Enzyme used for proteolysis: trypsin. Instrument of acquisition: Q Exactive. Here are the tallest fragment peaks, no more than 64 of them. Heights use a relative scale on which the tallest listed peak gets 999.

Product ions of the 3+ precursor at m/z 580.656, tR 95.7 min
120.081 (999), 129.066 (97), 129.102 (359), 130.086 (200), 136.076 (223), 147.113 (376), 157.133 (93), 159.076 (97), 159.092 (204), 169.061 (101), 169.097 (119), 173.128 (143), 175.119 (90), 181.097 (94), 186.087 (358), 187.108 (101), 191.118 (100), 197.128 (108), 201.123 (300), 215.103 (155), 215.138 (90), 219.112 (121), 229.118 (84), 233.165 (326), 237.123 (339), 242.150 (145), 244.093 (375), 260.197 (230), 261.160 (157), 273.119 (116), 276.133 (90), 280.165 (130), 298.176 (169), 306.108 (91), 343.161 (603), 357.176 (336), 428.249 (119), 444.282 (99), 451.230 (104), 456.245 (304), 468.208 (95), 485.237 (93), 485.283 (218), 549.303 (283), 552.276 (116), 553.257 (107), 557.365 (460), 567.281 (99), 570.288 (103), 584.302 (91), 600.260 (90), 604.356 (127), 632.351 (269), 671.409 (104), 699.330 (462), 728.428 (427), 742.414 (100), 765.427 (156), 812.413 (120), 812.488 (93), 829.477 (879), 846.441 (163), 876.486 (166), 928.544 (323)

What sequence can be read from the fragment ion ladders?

The neutral mass is 1738.946 Da for the 3+ precursor at m/z 580.656.

Beginning at water plus a proton (19.018), read the y ions from the C-terminus:
y1 147.113: +128.095 = K
y2 260.197: +113.084 = L/I
y? 557.365: +297.168 = an unassigned stretch
y? 671.409: +114.044 = N
y? 728.428: +57.019 = G
y? 829.477: +101.049 = T
y? 928.544: +99.067 = V
Taking the last y ion from MH+ leaves 811.41 = an unassigned stretch

b series read N-terminus first; origin at a proton (1.007):
b2 215.103: +214.096 = a mass that would fit D + V
b3 343.161: +128.058 = Q
b4 456.245: +113.084 = L/I
b5 584.302: +128.057 = Q
b6 699.330: +115.028 = D
b7 812.413: +113.083 = L/I

What the steps support is [214.096 Da]QLQDLVTGN[297.168 Da]LK; they leave the rest open. L is written for L/I.

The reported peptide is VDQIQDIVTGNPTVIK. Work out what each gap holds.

VD accounts for the 214.096 gap (calc. 214.095).
PTV accounts for the 297.168 gap (calc. 297.169).
Whole peptide: calculated 1738.947 Da, measured 1738.946.

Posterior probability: 99%
Peaks accounted for: 129.102 (y1-H2O) | 130.086 (y1-NH3) | 147.113 (y1) | 187.108 (a2) | 215.103 (b2) | 260.197 (y2) | 273.119 (int. TGN) | 280.165 (int. PTV-H2O) | 298.176 (int. PTV) | 343.161 (b3) | 357.176 (int. DQI) | 428.249 (a4) | 456.245 (b4) | 485.237 (int. DQIQ) | 557.365 (y5) | 567.281 (b5-NH3) | 584.302 (b5) | 671.409 (y6) | 699.330 (b6) | 728.428 (y7) | 812.413 (b7) | 829.477 (y8) | 928.544 (y9)
Likely interfering peptide: RSIQFVDWC(+57.02)PTGFK, charge 3, m/z 580.96; its peaks: 485.283 (b4) | 549.303 (y5) | 632.351 (b5) | 846.441 (b7)